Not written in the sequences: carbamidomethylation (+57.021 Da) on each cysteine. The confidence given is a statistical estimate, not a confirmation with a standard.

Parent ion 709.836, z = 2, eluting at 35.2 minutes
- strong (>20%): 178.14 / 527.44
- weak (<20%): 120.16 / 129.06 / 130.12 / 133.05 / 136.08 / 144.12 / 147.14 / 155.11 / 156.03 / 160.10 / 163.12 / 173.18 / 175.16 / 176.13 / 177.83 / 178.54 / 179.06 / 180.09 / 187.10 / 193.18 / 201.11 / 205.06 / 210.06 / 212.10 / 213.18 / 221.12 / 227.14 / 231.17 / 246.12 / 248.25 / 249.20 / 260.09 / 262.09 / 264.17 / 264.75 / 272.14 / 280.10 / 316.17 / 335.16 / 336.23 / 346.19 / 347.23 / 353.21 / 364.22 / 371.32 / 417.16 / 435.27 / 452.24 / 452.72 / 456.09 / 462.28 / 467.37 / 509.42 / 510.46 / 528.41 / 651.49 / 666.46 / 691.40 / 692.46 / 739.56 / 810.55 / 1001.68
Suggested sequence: AEAEDFGGDPVRR
Match confidence: 0.90
Competing matches: -
Mods: none | Formula: C59H91N19O22 | Calculated mass: 1417.6586 Da | Backbone bonds with an ion: 4 of 12 | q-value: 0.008 | Measured neutral mass: 1417.657 Da
Matched peaks: immonium F at 120.16, a2+ at 173.18, y1+ at 175.16, b2+ at 201.11, b3+ at 272.14, y4-H2O+ at 509.42, y4+ at 527.44, y4+ 13C at 528.41

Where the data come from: enzyme=trypsin. Dissociation method: HCD. Fragment masses are of low resolution, good to about 0.5 m/z.